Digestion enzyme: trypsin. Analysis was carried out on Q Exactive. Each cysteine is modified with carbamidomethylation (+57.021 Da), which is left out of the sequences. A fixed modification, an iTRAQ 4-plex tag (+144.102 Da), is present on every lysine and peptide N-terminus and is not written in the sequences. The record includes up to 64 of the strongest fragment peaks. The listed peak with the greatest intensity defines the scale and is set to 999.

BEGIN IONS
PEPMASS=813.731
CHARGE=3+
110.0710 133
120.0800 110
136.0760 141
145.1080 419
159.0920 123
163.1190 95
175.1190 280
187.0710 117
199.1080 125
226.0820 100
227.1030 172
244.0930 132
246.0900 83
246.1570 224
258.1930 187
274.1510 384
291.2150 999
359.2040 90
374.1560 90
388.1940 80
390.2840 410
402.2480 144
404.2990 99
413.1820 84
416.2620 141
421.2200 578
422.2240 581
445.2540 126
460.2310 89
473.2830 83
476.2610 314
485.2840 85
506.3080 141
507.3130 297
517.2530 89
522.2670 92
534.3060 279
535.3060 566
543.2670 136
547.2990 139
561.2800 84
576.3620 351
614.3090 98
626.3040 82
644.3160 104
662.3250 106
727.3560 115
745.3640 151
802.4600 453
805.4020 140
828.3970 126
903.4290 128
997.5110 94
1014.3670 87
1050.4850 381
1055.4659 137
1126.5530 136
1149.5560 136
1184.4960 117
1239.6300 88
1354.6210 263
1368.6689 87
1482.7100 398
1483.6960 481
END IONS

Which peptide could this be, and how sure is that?
EWTTTTGEVMNENPEWVK
Confidence in the match: 99%

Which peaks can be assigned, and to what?
145.1080 → tag ion
159.0920 → imm W
246.1570 → a1
274.1510 → b1
291.2150 → y1
390.2840 → y2
413.1820 → PEW internal
460.2310 → b2
543.2670 → b3-H2O
561.2800 → b3
576.3620 → y3
644.3160 → b4-H2O
662.3250 → b4
745.3640 → b5-H2O
802.4600 → y5
903.4290 → b7-H2O
1050.4850 → b8
1149.5560 → b9

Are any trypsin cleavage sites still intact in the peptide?
No missed sites.